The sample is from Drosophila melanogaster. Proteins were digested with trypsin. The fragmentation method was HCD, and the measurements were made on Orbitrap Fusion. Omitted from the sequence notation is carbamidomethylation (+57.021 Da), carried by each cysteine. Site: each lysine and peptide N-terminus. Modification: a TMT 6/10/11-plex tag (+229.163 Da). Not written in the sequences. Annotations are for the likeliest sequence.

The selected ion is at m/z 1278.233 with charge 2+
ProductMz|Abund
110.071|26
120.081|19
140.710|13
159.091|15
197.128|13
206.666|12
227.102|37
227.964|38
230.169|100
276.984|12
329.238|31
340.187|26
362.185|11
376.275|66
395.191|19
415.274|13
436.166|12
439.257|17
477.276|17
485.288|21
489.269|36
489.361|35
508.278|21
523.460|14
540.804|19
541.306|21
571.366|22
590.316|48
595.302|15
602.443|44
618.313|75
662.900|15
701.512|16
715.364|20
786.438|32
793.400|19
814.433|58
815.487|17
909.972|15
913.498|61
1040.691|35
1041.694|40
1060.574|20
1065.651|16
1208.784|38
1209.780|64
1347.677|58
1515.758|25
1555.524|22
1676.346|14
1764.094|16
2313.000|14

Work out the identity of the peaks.
376.28 y1, 489.36 y2, 602.44 y3, 701.51 y4, 1040.69 y7, 1208.78 y9, 329.24 b1, 489.27 b2, 618.31 b3, 715.36 b4, 814.43 b5, 913.50 b6, 1060.57 b7, 1347.68 b10, 1515.76 b12, 590.32 a3, 786.44 a5, 197.13 PV internal, 227.10 EP internal, 340.19 PEI internal, 395.19 PAPE internal, 439.26 PEIV internal, 508.28 PAPEI internal, 120.08 imm. F, 230.17 cleaved tag, 1041.69 y7 13C

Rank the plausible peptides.
1. VCEPVVFTADPAPEIVLLK [firm, 99%]

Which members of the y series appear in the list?
y1, y2, y3, y4, y7 and y9.